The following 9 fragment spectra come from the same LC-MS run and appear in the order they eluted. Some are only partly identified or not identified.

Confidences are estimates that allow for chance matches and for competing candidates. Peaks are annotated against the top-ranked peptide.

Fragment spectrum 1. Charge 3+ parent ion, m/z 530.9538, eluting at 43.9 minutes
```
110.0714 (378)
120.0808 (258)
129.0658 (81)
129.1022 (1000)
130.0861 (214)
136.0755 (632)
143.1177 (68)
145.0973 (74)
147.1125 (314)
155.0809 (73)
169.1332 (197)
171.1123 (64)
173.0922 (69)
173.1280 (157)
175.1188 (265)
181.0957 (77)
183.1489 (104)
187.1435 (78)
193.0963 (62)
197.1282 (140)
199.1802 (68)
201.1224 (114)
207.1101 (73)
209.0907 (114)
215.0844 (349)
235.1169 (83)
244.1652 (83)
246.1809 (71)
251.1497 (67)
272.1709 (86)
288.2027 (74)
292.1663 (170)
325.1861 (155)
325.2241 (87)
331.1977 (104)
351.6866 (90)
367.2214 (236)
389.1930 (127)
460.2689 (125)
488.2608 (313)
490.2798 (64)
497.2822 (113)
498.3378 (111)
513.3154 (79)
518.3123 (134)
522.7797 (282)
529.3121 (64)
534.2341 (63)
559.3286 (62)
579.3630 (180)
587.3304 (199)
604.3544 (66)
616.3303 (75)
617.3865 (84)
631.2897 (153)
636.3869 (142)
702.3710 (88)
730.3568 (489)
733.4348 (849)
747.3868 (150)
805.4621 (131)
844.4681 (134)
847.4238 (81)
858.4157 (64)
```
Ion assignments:
147.1125: y1 +K
246.1809: y2 +V
173.1280: y3 2+ +V
579.3630: y5 +PH
636.3869: y6 +G
733.4348: y7 +P
367.2214: y7 2+
529.3121: y10 2+ +PVQ
534.2341: b4
631.2897: b5 +P
730.3568: b6 +V
858.4157: b7 +Q
129.1022: y1-H2O
130.0861: y1-NH3
844.4681: y8-NH3
215.0844: a2
155.0809: PG internal
169.1332: PV-CO internal
197.1282: PV internal
235.1169: PH internal
292.1663: YK internal
325.1861: PVQ internal
325.2241: KPV internal
389.1930: PGPH internal
488.2608: PGPHV internal
587.3304: PGPHVV internal
110.0714: imm(H)
136.0755: imm(Y)
Top hit: C(pyrocam)VYKPVQPGPHVVK
ID confidence: moderate
Neutral mass: 1589.840 Da

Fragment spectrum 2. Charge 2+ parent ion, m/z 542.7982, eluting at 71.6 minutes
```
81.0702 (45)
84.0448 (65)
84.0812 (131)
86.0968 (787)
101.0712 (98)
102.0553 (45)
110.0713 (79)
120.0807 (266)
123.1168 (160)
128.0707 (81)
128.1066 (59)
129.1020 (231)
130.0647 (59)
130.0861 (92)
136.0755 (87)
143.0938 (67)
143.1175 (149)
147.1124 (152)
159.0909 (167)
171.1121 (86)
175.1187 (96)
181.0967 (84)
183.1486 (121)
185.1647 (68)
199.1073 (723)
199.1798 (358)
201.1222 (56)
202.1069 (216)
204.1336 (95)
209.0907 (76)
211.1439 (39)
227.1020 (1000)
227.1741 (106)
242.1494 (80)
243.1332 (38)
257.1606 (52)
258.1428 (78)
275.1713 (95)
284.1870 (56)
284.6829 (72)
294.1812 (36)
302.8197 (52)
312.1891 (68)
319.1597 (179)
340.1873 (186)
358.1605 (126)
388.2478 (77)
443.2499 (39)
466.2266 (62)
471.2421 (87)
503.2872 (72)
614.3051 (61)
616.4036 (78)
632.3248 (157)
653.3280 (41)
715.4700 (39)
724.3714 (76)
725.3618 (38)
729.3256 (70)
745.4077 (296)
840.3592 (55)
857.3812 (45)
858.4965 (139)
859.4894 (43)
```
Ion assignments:
147.1124: y1 +K
275.1713: y2 +Q
503.2872: y4 +DL
632.3248: y5 +E
745.4077: y6 +L
858.4965: y7 +I
227.1020: b2 +(+26)-EA
340.1873: b3 +I
129.1020: y1-H2O
130.0861: y1-NH3
257.1606: y2-H2O
258.1428: y2-NH3
614.3051: y5-H2O
209.0907: b2-H2O
128.0707: a1
199.1073: a2
312.1891: a3
199.1798: IL-CO internal
227.1741: IL internal
242.1494: LQ internal
243.1332: LE internal
358.1605: LED internal
471.2421: ILED internal
84.0448: imm(E-H2O)
84.0812: imm(K-NH3)
86.0968: imm(L/I)
101.0712: imm(Q)
102.0553: imm(E)
Top hit: (+26)-EAILEDLQK
ID confidence: high
Cleavages seen: 6 of 8
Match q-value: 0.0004
Protein's organism: Mus musculus
Neutral mass: 1083.582 Da

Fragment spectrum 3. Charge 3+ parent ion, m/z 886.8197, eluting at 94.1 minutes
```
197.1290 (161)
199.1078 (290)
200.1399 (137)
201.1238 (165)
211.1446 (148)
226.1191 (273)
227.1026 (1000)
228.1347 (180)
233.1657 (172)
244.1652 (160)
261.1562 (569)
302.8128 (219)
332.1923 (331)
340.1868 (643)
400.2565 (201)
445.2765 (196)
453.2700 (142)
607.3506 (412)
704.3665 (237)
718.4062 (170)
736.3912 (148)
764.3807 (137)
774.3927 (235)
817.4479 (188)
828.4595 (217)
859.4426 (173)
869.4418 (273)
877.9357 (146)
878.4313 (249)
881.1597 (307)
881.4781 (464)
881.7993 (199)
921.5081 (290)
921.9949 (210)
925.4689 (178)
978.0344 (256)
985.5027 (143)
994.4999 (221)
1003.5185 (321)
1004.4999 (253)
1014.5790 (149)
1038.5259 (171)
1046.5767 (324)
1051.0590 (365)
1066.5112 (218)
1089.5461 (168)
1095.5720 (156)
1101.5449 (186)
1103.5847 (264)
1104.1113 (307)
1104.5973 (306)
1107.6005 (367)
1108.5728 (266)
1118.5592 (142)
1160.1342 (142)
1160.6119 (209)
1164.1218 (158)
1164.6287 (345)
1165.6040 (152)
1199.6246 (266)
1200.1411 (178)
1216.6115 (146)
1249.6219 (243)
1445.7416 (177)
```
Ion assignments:
261.1562: y2 +NK
332.1923: y3 +A
445.2765: y4 +L
607.3506: y10 2+
828.4595: y14 2+
921.5081: y16 2+ +AD
978.0344: y17 2+ +L
1046.5767: y18 2+ +H
1103.5847: y19 2+ +N
1160.1342: y20 2+ +I
227.1026: b2 +(+26)-AE
340.1868: b3 +I
453.2700: b4 +I
704.3665: b6 +NH
817.4479: b7 +L
1003.5185: b9 +AD
1445.7416: b13
994.4999: b17 2+
1051.0590: b18 2+ +I
1107.6005: b19 2+ +L
1164.1218: b20 2+ +L
985.5027: b9-H2O
199.1078: a2
881.1597: p-NH3 3+
200.1399: IN-CO internal
228.1347: IN internal
1164.6287: b20 2+ isotope
Top hit: (+26)-AEIINHLADLLTDQREEILLANK
ID confidence: high
Cleavages seen: 13 of 22
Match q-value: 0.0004
Protein's organism: Mus musculus
Neutral mass: 2657.437 Da

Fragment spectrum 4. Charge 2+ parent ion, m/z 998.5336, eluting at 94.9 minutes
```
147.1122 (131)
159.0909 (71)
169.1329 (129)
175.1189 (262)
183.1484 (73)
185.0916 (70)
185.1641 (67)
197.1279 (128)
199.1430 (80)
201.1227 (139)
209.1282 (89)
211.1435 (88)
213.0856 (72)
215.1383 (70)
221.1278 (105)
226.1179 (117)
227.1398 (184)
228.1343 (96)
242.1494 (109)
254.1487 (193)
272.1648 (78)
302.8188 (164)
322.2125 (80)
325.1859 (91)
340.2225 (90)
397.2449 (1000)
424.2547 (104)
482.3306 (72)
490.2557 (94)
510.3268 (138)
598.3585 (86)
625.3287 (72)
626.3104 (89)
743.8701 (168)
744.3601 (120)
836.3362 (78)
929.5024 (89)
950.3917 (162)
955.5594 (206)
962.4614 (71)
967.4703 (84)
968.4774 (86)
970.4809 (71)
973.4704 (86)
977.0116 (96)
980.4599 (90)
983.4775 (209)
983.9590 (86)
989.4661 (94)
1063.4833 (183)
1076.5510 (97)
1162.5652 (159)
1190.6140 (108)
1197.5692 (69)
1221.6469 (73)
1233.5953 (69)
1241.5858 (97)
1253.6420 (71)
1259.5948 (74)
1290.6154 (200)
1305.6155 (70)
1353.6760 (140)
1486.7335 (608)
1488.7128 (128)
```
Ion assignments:
147.1122: y1 +K
490.2557: y5
950.3917: y9
1063.4833: y10 +I
1162.5652: y11 +V
1233.5953: y12 +A
1290.6154: y13 +G
1486.7335: y15 +PV
743.8701: y15 2+
227.1398: b2 +(+26)-IS
340.2225: b3 +L
397.2449: b4 +G
510.3268: b5 +L
201.1227: y2-NH3
209.1282: b2-H2O
322.2125: b3-H2O
199.1430: a2
482.3306: a5
169.1329: PV-CO internal
183.1484: LP-CO internal
197.1279: PV internal
211.1435: LP internal
228.1343: IN internal
254.1487: PVG internal
325.1859: PVGA internal
424.2547: PVGAV internal
Top hit: (+26)-ISLGLPVGAVINC(cam)ADNTGAK
ID confidence: high
Cleavages seen: 11 of 19
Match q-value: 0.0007
Protein's organism: Mus musculus
Neutral mass: 1995.053 Da

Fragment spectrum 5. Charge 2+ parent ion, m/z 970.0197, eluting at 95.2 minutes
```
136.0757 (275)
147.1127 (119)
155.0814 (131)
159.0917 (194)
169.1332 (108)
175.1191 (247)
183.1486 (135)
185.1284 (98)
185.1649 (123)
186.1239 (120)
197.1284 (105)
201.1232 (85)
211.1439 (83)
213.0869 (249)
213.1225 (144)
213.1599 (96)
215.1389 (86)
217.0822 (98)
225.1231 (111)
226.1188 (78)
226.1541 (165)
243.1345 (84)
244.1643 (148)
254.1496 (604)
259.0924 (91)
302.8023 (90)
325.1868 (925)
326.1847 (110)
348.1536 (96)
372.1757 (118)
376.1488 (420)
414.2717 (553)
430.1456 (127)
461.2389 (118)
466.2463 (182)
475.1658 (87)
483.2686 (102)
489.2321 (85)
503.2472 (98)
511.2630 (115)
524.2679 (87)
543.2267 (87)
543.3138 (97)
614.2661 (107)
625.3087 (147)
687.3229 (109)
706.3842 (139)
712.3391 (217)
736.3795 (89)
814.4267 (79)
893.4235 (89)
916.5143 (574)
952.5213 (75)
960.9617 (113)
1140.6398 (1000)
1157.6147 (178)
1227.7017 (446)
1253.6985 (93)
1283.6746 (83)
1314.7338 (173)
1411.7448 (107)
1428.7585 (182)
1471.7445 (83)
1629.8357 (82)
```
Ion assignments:
147.1127: y1 +K
414.2717: y4 +PGL
543.3138: y5 +E
706.3842: y6 +Y
916.5143: y8 +PI
1227.7017: y11 +PTL
1314.7338: y12 +S
1428.7585: y13 +N
254.1496: b2 +(+26)-IN
325.1868: b3 +A
511.2630: b4 +W
625.3087: b5 +N
712.3391: b6 +S
1411.7448: y13-NH3
893.4235: b8-NH3
226.1541: a2
483.2686: a4
155.0814: PG internal
183.1486: LP-CO internal
197.1284: TL-H2O internal
211.1439: LP internal
215.1389: TL internal
503.2472: PIYE internal
136.0757: imm(Y)
159.0917: imm(W)
Top hit: (+26)-INAWNSPTLPIYEPGLK
ID confidence: high
Cleavages seen: 10 of 16
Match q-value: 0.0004
Protein's organism: Mus musculus
Neutral mass: 1938.025 Da

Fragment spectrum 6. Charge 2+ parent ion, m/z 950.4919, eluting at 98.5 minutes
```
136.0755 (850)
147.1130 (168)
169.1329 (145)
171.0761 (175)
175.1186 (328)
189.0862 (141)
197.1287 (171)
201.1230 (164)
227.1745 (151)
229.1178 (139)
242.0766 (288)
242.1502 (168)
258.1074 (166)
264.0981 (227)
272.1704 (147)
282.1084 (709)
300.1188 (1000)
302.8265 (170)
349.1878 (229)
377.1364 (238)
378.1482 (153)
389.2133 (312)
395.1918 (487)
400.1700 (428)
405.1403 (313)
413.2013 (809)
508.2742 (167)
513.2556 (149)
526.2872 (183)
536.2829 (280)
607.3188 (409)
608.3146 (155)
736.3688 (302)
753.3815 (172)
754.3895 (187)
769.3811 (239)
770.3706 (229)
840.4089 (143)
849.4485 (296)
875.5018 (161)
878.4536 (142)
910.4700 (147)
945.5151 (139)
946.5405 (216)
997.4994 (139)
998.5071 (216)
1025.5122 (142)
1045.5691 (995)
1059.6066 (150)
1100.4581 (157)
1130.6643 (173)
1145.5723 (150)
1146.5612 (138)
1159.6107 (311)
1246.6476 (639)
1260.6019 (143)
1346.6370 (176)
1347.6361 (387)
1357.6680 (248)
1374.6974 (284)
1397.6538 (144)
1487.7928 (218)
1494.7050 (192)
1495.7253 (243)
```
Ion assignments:
147.1130: y1 +K
389.2133: y4 +GNA
536.2829: y5 +F
607.3188: y6 +A
736.3688: y7 +E
849.4485: y8 +L
1045.5691: y10 +PV
1159.6107: y11 +N
1246.6476: y12 +S
1374.6974: y13 +Q
1487.7928: y14 +L
300.1188: b2 +(ac)-EQ
413.2013: b3 +L
526.2872: b4 +L
201.1230: y2-NH3
1357.6680: y13-NH3
282.1084: b2-H2O
395.1918: b3-H2O
508.2742: b4-H2O
169.1329: PV-CO internal
197.1287: PV internal
227.1745: LL internal
242.1502: QL internal
Top hit: (ac)-EQLLQSNPVLEAFGNAK
ID confidence: moderate
Neutral mass: 1898.969 Da

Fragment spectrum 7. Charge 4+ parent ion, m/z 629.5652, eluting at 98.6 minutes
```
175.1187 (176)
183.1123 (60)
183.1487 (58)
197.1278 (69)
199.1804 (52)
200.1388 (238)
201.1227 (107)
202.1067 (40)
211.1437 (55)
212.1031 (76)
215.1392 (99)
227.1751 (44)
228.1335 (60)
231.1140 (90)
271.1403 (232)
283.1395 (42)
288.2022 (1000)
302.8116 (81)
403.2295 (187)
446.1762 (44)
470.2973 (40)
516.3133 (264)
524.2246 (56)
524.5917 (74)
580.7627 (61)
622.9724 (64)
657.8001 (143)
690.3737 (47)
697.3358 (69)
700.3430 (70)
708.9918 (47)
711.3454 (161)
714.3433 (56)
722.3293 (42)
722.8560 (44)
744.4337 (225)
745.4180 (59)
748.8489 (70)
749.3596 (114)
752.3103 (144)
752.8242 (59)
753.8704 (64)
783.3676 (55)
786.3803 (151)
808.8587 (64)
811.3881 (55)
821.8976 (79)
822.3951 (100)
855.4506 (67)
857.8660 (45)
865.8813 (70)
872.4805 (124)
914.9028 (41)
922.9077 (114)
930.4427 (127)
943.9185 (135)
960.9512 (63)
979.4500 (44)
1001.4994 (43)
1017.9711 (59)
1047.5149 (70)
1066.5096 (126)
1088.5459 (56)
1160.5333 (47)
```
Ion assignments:
175.1187: y1 +R
288.2022: y2 +L
403.2295: y3 +D
516.3133: y4 +L
872.4805: y7 +QDL
1088.5459: y9 +SE
811.3881: y14 2+
1066.5096: y19 2+
271.1403: b3 +GVN
1160.5333: b11
855.4506: y7-NH3
183.1123: LS-H2O internal
183.1487: LP-CO internal
199.1804: LL-CO internal
200.1388: NL-CO internal
201.1227: LS internal
211.1437: LP internal
212.1031: PN internal
227.1751: LL internal
228.1335: NL internal
283.1395: PNA internal
Top hit: GVNLPNAEVDLPGLSEQDLLDLR with a calcium ion in place of two protons (+37.947 Da) (unlocalised)
ID confidence: high
Protein's organism: Mus musculus
Neutral mass: 2514.232 Da

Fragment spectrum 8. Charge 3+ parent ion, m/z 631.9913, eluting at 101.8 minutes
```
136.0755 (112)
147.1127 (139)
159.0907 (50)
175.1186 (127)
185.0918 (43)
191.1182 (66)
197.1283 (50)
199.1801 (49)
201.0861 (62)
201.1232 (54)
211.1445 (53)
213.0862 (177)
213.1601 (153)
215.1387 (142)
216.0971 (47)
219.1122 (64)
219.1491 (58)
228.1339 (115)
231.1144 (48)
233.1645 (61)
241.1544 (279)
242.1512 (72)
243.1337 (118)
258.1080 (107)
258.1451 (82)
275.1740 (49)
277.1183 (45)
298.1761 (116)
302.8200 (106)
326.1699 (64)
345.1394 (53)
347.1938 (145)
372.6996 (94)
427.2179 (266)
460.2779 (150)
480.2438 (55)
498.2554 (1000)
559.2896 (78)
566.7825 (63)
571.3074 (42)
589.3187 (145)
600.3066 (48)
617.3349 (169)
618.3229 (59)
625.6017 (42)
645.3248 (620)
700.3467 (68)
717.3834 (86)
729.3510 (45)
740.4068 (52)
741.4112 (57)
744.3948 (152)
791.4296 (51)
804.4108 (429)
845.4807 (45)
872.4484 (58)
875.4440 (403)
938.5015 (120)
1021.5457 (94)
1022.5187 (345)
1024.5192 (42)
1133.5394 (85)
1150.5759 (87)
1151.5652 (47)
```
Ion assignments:
147.1127: y1 +K
347.1938: y3 +AE
460.2779: y4 +L
589.3187: y5 +E
717.3834: y6 +Q
804.4108: y7 +S
875.4440: y8 +A
1022.5187: y9 +F
1150.5759: y10 +Q
241.1544: b2 +(+26)-IT
298.1761: b3 +G
427.2179: b4 +E
498.2554: b5 +A
645.3248: b6 +F
744.3948: b7 +V
872.4484: b8 +Q
258.1451: y2-H2O
571.3074: y5-H2O
700.3467: y6-NH3
1133.5394: y10-NH3
566.7825: y10-H2O 2+
480.2438: b5-H2O
213.1601: a2
191.1182: AF-CO internal
201.0861: EA internal
215.1387: EL-CO internal
216.0971: SQ internal
219.1122: AF internal
228.1339: VQ internal
243.1337: EL internal
258.1080: QE internal
345.1394: SQE internal
Top hit: (+26)-ITGEAFVQFASQELAEK
ID confidence: moderate
Neutral mass: 1892.952 Da

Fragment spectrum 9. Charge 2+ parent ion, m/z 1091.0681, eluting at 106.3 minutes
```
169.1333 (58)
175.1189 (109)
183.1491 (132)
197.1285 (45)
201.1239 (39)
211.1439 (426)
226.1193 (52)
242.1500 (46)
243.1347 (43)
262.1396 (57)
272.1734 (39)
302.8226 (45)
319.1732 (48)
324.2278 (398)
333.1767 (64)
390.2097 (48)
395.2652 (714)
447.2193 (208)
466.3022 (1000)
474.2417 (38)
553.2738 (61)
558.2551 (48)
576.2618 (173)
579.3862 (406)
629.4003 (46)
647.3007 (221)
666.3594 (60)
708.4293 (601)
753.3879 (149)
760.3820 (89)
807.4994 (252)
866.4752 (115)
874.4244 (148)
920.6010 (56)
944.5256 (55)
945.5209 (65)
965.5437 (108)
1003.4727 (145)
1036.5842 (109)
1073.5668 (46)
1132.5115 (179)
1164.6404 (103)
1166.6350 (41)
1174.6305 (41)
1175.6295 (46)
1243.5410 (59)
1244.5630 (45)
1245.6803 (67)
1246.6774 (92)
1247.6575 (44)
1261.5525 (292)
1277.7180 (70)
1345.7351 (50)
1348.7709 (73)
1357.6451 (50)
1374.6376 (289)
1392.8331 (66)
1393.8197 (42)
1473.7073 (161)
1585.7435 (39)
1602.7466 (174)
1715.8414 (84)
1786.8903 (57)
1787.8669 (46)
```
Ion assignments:
262.1396: y2 +DK
333.1767: y3 +A
447.2193: y4 +N
576.2618: y5 +E
647.3007: y6 +A
760.3820: y7 +L
874.4244: y8 +N
1003.4727: y9 +E
1132.5115: y10 +E
1261.5525: y11 +E
1374.6376: y12 +L
1473.7073: y13 +V
1602.7466: y14 +E
1715.8414: y15 +L
211.1439: b2 +(+26)-IA
324.2278: b3 +I
395.2652: b4 +A
466.3022: b5 +A
579.3862: b6 +L
708.4293: b7 +E
807.4994: b8 +V
558.2551: y5-H2O
1243.5410: y11-H2O
183.1491: a2
243.1347: LE internal
Top hit: (+26)-IAIAALEVLEEENLAENADK
ID confidence: high
Cleavages seen: 17 of 19
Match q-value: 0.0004
Protein's organism: Mus musculus
Neutral mass: 2180.122 Da

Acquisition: The analysed material came from Mus musculus. Experimental condition: strain: C57BL/6; material: jejunum enterocytes. The digest was prepared with trypsin. Method used for fragmentation: HCD.